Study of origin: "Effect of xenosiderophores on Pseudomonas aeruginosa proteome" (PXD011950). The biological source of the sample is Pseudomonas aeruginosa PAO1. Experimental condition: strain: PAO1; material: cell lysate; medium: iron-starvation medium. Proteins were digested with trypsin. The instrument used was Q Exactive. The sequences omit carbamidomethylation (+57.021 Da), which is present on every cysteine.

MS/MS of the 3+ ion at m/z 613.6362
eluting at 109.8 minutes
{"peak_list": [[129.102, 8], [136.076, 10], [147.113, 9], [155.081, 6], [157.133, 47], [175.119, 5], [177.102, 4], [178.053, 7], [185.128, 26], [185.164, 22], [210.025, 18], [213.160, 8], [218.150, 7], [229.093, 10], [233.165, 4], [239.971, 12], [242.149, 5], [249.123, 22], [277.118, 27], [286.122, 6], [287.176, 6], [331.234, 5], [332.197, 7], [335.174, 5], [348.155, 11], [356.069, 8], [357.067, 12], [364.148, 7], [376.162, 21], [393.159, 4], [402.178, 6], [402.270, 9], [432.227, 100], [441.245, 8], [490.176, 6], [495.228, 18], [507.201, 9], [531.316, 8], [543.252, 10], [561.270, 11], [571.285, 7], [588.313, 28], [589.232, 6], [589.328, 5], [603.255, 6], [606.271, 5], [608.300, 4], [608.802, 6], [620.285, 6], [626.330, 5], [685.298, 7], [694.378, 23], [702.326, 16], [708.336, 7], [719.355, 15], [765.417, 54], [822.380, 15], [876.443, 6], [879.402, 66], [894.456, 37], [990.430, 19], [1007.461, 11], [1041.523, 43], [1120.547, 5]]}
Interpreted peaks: {"y1": 147.113, "y3": 335.174, "y4": 432.227, "y5": 561.270, "y6": 708.336, "y8": 822.380, "y9": 879.402, "y10": 1007.461, "y11": 1120.547, "b2": 213.160, "b4": 441.245, "b5": 588.313, "b6": 719.355, "y1-H2O": 129.102, "y10-NH3": 990.430, "y10-H2O 2+": 495.228, "b5-NH3": 571.285, "b6-NH3": 702.326, "a2": 185.164, "int(PG)": 155.081, "int(NN)": 229.093, "int(IQ)": 242.149, "int(FE-CO)": 249.123, "int(FE)": 277.118, "int(PGM)": 286.122, "int(NNF)": 376.162, "int(NFM)": 393.159, "int(NNFM)": 507.201}
Suggested sequence: VINNFMIQGGGFEPGMK
Conf.: near certain
Lower-ranked matches: -
Monoisotopic mass: 1837.8855 Da
Intensity explained: 52%
Backbone bonds with an ion: 12 of 16
Organism: Pseudomonas aeruginosa
Precursor neutral mass: 1837.887 Da